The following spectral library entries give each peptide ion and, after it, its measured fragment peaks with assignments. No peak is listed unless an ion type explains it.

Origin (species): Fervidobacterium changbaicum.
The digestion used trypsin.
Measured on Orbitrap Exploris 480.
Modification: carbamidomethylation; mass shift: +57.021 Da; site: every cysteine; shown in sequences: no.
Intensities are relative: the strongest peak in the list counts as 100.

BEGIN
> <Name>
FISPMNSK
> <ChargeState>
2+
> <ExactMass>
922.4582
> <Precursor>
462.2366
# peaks
* 120.08:94 [immonium F]
* 129.10:100 [y1-H2O]
* 130.09:26 [y1-NH3]
* 147.11:55 [y1]
* 233.17:62 [a2]
* 261.16:7 [b2]
* 288.65:8 [y5++]
* 331.16:6 [y3-NH3]
* 348.19:11 [b3]
* 430.18:11 [int(SPMN)]
* 479.22:10 [y4]
* 576.28:14 [b5]
* 645.31:7 [y6-H2O]
* 663.31:39 [y6]
END
Match confidence: very strong

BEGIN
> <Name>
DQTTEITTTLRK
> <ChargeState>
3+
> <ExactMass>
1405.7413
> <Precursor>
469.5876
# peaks
* 129.10:4 [y1-H2O]
* 130.09:19 [y1-NH3]
* 147.11:5 [y1]
* 175.11:20 [int(TT-CO)]
* 185.09:35 [int(TT-H2O)]
* 187.14:4 [int(IT-CO)]
* 203.10:36 [int(TT)]
* 215.14:17 [int(IT)]
* 216.10:5 [a2]
* 226.08:10 [b2-H2O]
* 227.07:26 [b2-NH3]
* 231.10:27 [int(TE)]
* 243.13:4 [int(EI)]
* 244.09:38 [b2]
* 259.18:7 [y4++]
* 303.21:5 [y2]
* 309.70:10 [y5++]
* 314.13:30 [int(TTE-H2O)]
* 326.17:4 [int(TEI-H2O)]
* 332.15:14 [int(TTE)]
* 344.18:5 [int(TEI)]
* 345.14:5 [b3]
* 360.22:30 [y6++]
* 416.30:16 [y3]
* 416.77:17 [y7++]
* 445.23:4 [int(TTEI)]
* 472.28:18 [y8-H2O++]
* 481.29:7 [y8++]
* 517.35:35 [y4]
* 531.81:14 [y9++]
* 557.22:8 [b5-H2O]
* 558.21:6 [b5-NH3]
* 582.33:13 [y10++]
* 618.39:66 [y5]
* 637.85:4 [y11-NH3++]
* 701.43:5 [y6-H2O]
* 719.44:100 [y6]
* 832.52:42 [y7]
* 943.56:4 [y8-H2O]
* 961.57:30 [y8]
* 1062.62:4 [y9]
END
Match confidence: very strong

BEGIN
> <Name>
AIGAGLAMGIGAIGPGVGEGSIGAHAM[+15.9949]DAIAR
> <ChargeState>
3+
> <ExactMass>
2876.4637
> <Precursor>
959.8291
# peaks
* 157.13:37 [a2]
* 175.12:39 [y1]
* 185.13:42 [b2]
* 242.15:36 [b3]
* 246.16:20 [y2]
* 299.17:24 [int(IGAG)]
* 342.21:26 [y3-NH3]
* 370.21:45 [b5]
* 413.25:16 [y4-NH3]
* 430.28:33 [y4]
* 554.33:13 [b7]
* 736.35:21 [y15++]
* 742.39:15 [b9]
* 830.93:29 [y18-CH4SO++]
* 836.43:13 [y8-CH4SO]
* 859.44:35 [y19-CH4SO++]
* 862.92:61 [y18++]
* 882.43:14 [y8-H2O]
* 891.43:100 [y19++]
* 900.44:21 [y8]
* 947.97:27 [y20++]
* 980.00:19 [y22-CH4SO++]
* 983.53:16 [b12]
* 1012.00:41 [y22++]
* 1028.49:43 [y10]
* 1097.07:31 [y24++]
* 1162.58:14 [y25++]
* 1285.63:22 [y13]
* 1407.70:26 [y15-CH4SO]
* 1471.71:42 [y15]
* 1717.87:18 [y19-CH4SO]
* 1781.86:24 [y19]
END
Match confidence: very strong

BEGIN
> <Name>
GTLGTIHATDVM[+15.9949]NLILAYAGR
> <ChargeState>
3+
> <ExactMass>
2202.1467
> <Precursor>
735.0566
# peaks
* 136.08:12 [immonium Y]
* 159.08:8 [b2]
* 175.12:14 [y1]
* 254.15:9 [b3-H2O]
* 262.09:15 [int(M[+15.9949]N)]
* 303.18:11 [y3]
* 466.24:18 [y4]
* 533.79:6 [b11++]
* 537.28:51 [y5]
* 598.29:14 [b12-H2O++]
* 650.36:100 [y6]
* 720.86:9 [b14++]
* 763.45:98 [y7]
* 967.48:13 [b10]
* 990.57:24 [y9]
* 1066.55:19 [b11]
* 1213.59:12 [b12]
* 1327.63:14 [b13]
END
Match confidence: very strong

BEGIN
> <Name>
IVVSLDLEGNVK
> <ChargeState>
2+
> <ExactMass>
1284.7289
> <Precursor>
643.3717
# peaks
* 129.10:38 [y1-H2O]
* 130.09:7 [y1-NH3]
* 147.11:12 [y1]
* 173.13:10 [int(SL-CO)]
* 183.11:10 [int(SL-H2O)]
* 185.16:100 [a2]
* 187.11:11 [int(VS)]
* 201.12:9 [int(SL)]
* 213.16:91 [b2]
* 215.14:66 [int(LE-CO)]
* 229.12:5 [int(LD)]
* 229.15:14 [y2-NH3]
* 243.13:9 [int(LE)]
* 360.22:5 [y3]
* 417.24:29 [y4]
* 546.29:11 [y5]
* 659.37:14 [y6]
* 774.40:25 [y7]
* 887.48:17 [y8]
* 956.49:6 [y9-H2O]
* 974.51:56 [y9]
* 1073.58:52 [y10]
END
Match confidence: very strong

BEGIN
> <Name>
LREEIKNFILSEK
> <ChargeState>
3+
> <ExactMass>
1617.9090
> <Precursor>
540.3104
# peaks
* 120.08:31 [immonium F]
* 129.10:100 [y1-H2O]
* 130.09:20 [y1-NH3]
* 147.11:28 [y1]
* 258.14:8 [y2-H2O]
* 363.19:24 [y3]
* 433.25:13 [b7-H2O++]
* 433.74:23 [b7-NH3++]
* 442.25:23 [b7++]
* 476.27:31 [y4]
* 515.79:12 [b8++]
* 528.28:61 [b4]
* 534.64:12 [p-NH3+++]
* 589.36:21 [y5]
* 613.36:11 [a5]
* 641.36:37 [b5]
* 736.42:22 [y6]
* 769.46:24 [b6]
END
Match confidence: very strong